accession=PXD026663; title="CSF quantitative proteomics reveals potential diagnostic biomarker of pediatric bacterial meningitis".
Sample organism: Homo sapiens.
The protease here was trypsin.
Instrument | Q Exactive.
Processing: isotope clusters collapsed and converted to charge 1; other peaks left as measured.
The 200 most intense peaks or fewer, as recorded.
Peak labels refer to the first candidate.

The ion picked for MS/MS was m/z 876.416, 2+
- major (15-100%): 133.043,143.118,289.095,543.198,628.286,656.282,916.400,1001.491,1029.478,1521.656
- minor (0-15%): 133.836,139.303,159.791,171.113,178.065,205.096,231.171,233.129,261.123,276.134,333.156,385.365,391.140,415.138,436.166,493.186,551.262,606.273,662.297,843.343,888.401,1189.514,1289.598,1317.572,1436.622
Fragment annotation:
  133.043 C(cam) immonium
  143.118 int(GI-CO)
  171.113 int(GI)
  205.096 int(FG)
  231.171 y2
  233.129 int(PY-CO)
  261.123 int(PY)
  276.134 int(QF)
  289.095 int(C(cam)Q)
  333.156 int(QFG)
  415.138 b3
  436.166 int(C(cam)QF)
  493.186 int(C(cam)QFG)
  543.198 b4
  628.286 a5
  656.282 b5
  662.297 int(PYIC(cam)Q)
  888.401 a7
  916.400 b7
  1001.491 a8
  1029.478 b8
  1189.514 b9
  1317.572 b10
  1521.656 b12
Best hit: C(pyrocam)RDQLPYIC(cam)QFGIV
Match probability: 70%
Alternative assignments: none close